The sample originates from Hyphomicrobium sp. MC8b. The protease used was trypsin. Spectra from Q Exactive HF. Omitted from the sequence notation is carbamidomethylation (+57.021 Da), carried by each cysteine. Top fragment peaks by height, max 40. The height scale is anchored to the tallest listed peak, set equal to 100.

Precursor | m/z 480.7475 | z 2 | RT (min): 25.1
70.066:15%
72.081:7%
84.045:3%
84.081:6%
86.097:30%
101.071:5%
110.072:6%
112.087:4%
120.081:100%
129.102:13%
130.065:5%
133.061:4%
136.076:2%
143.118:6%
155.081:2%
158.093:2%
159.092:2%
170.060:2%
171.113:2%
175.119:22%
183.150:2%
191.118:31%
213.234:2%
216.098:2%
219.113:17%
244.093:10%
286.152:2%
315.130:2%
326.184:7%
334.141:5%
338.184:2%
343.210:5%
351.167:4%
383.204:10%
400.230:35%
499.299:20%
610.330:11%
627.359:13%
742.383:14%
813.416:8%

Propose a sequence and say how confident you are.
FADQVGPAR
ID confidence: 99%

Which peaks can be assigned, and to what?
- 70.07: immonium P
- 72.08: immonium V
- 84.05: immonium Q-NH3
- 101.07: immonium Q
- 112.09: immonium R-NH3
- 120.08: immonium F
- 155.08: int(GP)
- 158.09: y1-NH3
- 175.12: y1
- 191.12: a2
- 216.10: int(DQ-CO)
- 219.11: b2
- 244.09: int(DQ)
- 315.13: int(ADQ)
- 326.18: y3-NH3
- 334.14: b3
- 343.21: y3
- 383.20: y4-NH3
- 400.23: y4
- 499.30: y5
- 610.33: y6-NH3
- 627.36: y6
- 742.38: y7
- 813.42: y8